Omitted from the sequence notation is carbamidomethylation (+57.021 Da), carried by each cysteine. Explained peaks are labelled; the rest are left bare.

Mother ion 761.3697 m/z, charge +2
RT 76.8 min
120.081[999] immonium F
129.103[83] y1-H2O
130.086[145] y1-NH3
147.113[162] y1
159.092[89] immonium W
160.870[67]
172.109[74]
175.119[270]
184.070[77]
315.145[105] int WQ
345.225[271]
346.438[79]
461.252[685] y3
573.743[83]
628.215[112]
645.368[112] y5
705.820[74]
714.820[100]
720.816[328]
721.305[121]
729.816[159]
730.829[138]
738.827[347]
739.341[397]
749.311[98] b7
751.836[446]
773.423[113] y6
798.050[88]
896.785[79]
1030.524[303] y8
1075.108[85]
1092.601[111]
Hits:
#1 AGFSEEQQAIWQK, fairly high, 90%
Modifications: none; Theoretical neutral mass: 1520.7260 Da; Observed mass: 1520.725 Da

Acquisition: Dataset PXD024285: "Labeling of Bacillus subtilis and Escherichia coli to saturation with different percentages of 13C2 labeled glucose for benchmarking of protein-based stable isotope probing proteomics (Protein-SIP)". Organisms in this study: Escherichia coli and Bacillus subtilis subsp. subtilis 6051-HGW. Proteolytic enzyme: trypsin. Spectra from Q Exactive Plus, fragmentation method HCD.